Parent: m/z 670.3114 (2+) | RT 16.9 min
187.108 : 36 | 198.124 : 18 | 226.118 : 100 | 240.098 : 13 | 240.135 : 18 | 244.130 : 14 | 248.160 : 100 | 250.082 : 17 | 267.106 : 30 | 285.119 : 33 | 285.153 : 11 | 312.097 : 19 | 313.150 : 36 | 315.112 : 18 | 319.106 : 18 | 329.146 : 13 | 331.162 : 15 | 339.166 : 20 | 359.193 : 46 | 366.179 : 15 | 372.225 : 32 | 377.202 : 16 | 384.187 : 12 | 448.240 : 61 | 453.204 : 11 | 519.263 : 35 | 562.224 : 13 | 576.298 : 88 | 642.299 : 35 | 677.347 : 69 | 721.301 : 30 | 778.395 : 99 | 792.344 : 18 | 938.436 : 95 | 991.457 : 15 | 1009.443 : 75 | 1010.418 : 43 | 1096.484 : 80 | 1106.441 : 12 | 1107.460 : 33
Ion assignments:
y2 +TK	248.160
y3 +E	377.202
y4 +A	448.240
y6 +GA	576.298
y7 +T	677.347
y8 +T	778.395
y9 +C(cam)	938.436
y10 +A	1009.443
y11 +S	1096.484
b3 +GSV	244.130
b4 +S	331.162
b6 +AC(cam)	562.224
y3-H2O	359.193
y10-H2O	991.457
b3-H2O	226.118
b4-H2O	313.150
b5-H2O	384.187
int(SV)	187.108
int(SAC(cam))	319.106
int(GAAE)	329.146
Assignment: GSVSAC(cam)TTGAAETK
How sure: almost certain
Mods: carbamidomethylation on C6
Precursor mass error: -0.2 ppm
Intensity explained: 69%
Protein match: Nodulin-like domain-containing protein (LMXM_30_0720, E9B1M3)
Organism: Leishmania mexicana
Observed mass: 1338.608 Da

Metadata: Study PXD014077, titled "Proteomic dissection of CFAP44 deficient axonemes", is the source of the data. Taxon: Leishmania mexicana MHOM/GT/2001/U1103. Recorded for this sample: strain: MHOM/GT/2001/U1103 Cas9 T7; material: flagellar skeletons (axonemes) of promastigotes; genotype: parental (Cas9 T7); extract: detergent- and salt-insoluble flagellar skeleton fraction. Cleavage enzyme: trypsin. Acquired on Q Exactive with HCD.